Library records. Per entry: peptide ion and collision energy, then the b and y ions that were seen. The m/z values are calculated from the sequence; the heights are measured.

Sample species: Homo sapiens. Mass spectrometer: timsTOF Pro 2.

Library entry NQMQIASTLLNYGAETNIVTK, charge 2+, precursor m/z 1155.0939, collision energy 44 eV
502.208	42	b4
675.404	100	y6
932.505	50	y9
987.493	59	b9
1209.611	26	y11
1377.683	50	b12

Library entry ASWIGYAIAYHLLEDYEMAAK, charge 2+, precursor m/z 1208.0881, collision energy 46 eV
749.362	100	b7
1096.546	38	b10
1182.571	62	y10
1319.630	75	y11
1553.730	53	y13

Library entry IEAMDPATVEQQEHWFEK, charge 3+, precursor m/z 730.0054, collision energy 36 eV
243.134	51	b2
276.155	100	y2
314.171	47	b3
423.224	41	y3
609.303	45	y4
728.328	41	b7
730.844	92	y11^2+
746.362	62	y5
766.362	66	y12^2+
814.889	43	y13^2+
872.402	81	y14^2+
875.405	41	y6
883.396	45	b15^2+
973.441	46	y16^2+
1003.463	17	y7
1021.452	50	b17^2+
1037.962	58	y17^2+
1131.522	67	y8
1185.546	27	b11
1260.564	36	y9
1359.633	60	y10
1460.680	37	y11

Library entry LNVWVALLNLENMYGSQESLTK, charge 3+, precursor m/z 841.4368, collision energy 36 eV
248.160	46	y2
327.203	44	b3
448.277	41	y4
513.282	7	b4
612.350	58	b5
629.293	38	y11^2+
683.388	56	b6
693.814	47	y12^2+
705.378	7	y6
792.410	59	y7
796.472	42	b7
849.431	100	y8
863.919	46	y15^2+
909.556	37	b8
1005.514	29	y18^2+
1012.495	28	y9
1023.599	20	b9
1143.535	15	y10
1257.578	27	y11
1379.768	13	b12

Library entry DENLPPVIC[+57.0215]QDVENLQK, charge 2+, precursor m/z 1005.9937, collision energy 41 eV
359.120	80	b3
388.255	60	y3
472.204	67	b4
502.298	100	y4
569.257	59	b5
631.341	87	y5
765.378	72	b7
845.436	12	y7
878.462	73	b8
1539.784	35	y13

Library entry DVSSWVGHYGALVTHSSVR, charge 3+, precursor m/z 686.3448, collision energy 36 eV
302.135	31	b3
361.219	39	y3
389.167	27	b4
393.217	37	y7^2+
448.251	31	y4
513.788	40	y10^2+
516.233	51	b9^2+
575.246	39	b5
585.310	49	y5
595.320	31	y11^2+
636.804	46	b12^2+
663.849	51	y12^2+
686.338	45	b13^2+
686.358	100	y6
692.360	57	y13^2+
741.894	41	y14^2+
785.426	22	y7
805.392	46	b15^2+
834.934	43	y15^2+
878.450	43	y16^2+
898.510	24	y8
921.966	45	y17^2+
969.548	6	y9
971.500	6	y18^2+
1026.569	49	y10
1159.517	7	b11
1189.632	57	y11
1272.601	28	b12
1326.691	19	y12
1383.713	13	y13